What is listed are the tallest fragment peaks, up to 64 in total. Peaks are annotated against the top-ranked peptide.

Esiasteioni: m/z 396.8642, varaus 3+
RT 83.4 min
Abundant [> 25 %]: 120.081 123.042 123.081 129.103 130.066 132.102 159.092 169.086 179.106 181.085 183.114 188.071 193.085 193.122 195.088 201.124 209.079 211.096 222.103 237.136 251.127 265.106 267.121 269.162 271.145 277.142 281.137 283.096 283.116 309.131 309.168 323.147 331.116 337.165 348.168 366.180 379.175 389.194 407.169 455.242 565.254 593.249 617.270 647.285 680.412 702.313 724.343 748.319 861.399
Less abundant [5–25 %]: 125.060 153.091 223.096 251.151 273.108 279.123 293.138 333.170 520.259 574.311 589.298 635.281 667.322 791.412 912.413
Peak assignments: 132.102 is y1 | 269.162 is y2 | 455.242 is y3 | 667.322 is y5 | 724.343 is y6 | 861.399 is y7 | 251.151 is y2-H2O | 201.124 is a2 | 159.092 is imm(W)
Call: VEVHGPDWHL
Confidence in the match: 99%
Mods: none | Molecular formula: C55H77N15O15 | Precursor mass error: -1.3 ppm | Backbone bonds with an ion: 6 of 9 | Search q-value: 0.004 | Species: Homo sapiens

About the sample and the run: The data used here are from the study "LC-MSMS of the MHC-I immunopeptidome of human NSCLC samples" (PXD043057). The sample under study is from Homo sapiens. Was there a digestion step? No, the peptides were measured without protease treatment. These spectra were measured on orbitrap.